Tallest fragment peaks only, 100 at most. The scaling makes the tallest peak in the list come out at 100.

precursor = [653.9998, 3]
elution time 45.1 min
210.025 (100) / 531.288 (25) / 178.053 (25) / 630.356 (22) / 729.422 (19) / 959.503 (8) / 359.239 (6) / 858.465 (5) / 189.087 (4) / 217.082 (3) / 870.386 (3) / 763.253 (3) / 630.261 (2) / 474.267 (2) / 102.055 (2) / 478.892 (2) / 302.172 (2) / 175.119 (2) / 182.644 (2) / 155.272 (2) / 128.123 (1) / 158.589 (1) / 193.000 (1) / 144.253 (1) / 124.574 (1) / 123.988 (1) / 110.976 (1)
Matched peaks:
y1: 175.119
y3: 359.239
y4: 474.267
y5: 531.288
y6: 630.356
y7: 729.422
y8: 858.465
b2: 217.082
b9-H2O: 870.386
a2: 189.087
int. SLT: 302.172
imm. E: 102.055
Peptide: SEDDAVLASLTEVVGDLAR [almost certain]
Monoisotopic mass: 1958.9797 Da
Error: -1.1 ppm
Explained intensity: 38%
Taxon: Acanthamoeba castellanii
Measured neutral mass: 1958.978 Da

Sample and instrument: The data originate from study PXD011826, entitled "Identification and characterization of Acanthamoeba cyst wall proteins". The material is from Acanthamoeba castellanii str. Neff. Sample details: strain: Neff; material: purified mature cyst walls. Peptides were produced with trypsin as the protease.